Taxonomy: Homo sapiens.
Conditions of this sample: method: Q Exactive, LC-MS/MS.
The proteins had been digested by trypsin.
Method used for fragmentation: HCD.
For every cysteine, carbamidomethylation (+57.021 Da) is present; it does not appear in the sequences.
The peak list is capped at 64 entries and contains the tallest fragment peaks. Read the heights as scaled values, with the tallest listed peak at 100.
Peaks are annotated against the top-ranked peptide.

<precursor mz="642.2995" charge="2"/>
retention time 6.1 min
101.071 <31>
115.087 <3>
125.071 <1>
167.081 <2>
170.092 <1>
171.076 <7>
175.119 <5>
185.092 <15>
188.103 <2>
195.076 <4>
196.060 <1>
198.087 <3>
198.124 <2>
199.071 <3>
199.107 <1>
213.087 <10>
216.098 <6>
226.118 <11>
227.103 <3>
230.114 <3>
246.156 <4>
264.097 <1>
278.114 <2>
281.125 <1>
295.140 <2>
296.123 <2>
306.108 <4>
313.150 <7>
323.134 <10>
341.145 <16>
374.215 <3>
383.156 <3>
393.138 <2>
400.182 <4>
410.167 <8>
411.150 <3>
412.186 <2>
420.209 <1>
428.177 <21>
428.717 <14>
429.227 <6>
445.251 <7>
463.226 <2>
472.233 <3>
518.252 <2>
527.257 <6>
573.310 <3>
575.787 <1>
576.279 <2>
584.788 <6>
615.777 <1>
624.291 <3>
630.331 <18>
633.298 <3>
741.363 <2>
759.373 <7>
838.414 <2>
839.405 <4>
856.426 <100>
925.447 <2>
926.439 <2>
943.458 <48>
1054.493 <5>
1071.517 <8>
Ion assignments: Q immonium 101.071, y1 175.119, a2 185.092, internal QS-CO 188.103, b2-H2O 195.076, internal QS-H2O 198.087, internal PQ-CO 198.124, internal PE-CO 199.107, b2 213.087, internal QS 216.098, internal PQ 226.118, internal PE 227.103, y2 246.156, a3 313.150, b3-H2O 323.134, b3 341.145, y3 374.215, a4 400.182, b4-H2O 410.167, b4-NH3 411.150, b4 428.177, y8^2 428.717, y4 445.251, y9-H2O^2 463.226, y9^2 472.233, y10-H2O^2 527.257, y5 573.310, y11-H2O^2 575.787, y11-NH3^2 576.279, y11^2 584.788, y6 630.331, p-H2O^2 633.298, y7-H2O 741.363, y7 759.373, y8-H2O 838.414, y8-NH3 839.405, y8 856.426, y9-H2O 925.447, y9-NH3 926.439, y9 943.458, y10-NH3 1054.493, y10 1071.517
Best match: DPQSPEGQAQAR
Posterior probability: 0.99
Close rivals: -
Modified residues: none
Formula: C51H82N18O21
Theoretical neutral mass: 1282.5902 Da
Matched intensity: 88%
Bonds covered: 11 of 11
Protein: Paralemmin-3 (PALM3, A6NDB9)
Measured neutral mass: 1282.584 Da
Stretches of unproven order: none